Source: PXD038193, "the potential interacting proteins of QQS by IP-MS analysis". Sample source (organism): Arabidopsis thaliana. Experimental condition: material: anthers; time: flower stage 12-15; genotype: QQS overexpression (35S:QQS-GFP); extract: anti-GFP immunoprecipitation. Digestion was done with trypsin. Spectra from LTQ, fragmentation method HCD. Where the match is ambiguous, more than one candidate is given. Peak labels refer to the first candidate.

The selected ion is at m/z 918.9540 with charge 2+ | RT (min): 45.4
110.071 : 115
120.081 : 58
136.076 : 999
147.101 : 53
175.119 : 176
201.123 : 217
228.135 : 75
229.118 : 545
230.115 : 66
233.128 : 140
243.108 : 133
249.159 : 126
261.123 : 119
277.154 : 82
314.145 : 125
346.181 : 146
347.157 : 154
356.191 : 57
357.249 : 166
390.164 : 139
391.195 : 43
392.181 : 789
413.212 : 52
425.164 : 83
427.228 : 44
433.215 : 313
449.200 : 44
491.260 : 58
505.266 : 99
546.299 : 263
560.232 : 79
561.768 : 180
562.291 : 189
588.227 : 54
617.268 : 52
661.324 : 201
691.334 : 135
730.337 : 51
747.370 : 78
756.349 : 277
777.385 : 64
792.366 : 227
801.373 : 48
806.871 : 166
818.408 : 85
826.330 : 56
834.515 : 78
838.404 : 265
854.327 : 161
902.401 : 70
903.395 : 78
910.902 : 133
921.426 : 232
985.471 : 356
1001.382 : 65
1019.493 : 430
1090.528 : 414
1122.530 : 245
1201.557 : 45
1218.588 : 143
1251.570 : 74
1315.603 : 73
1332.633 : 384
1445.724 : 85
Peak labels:
- y1 +R, 175.12
- y3 +GN, 346.18
- y4 +S, 433.22
- y5 +I, 546.30
- y6 +D, 661.32
- y7 +M, 792.37
- y9 +VQ, 1019.49
- y10 +A, 1090.53
- y11 +Q, 1218.59
- y12 +N, 1332.63
- y13 +I, 1445.72
- b2 +DL, 229.12
- b3 +Y, 392.18
- b4 +I, 505.27
- b6 +NQ, 747.37
- b7 +A, 818.41
- y8-NH3, 903.40
- y11-NH3, 1201.56
- y12-NH3, 1315.60
- b6-NH3, 730.34
- b7-NH3, 801.37
- a2, 201.12
- int(IN), 228.14
- int(NQ), 243.11
- int(LY-CO), 249.16
- int(LY), 277.15
- int(NQA), 314.15
- int(INQ), 356.19
- int(YIN), 391.20
- int(NQAV), 413.21
- int(INQA), 427.23
- immonium Y, 136.08
First choice: DLYINQAVQMDISGNR (near certain)
Precursor error: +5.4 ppm
Matched intensity: 62%
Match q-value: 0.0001
Protein match: Small ribosomal subunit protein eS7y (RPS7B, Q9M885)
Residues: 43-58
Organism: Arabidopsis thaliana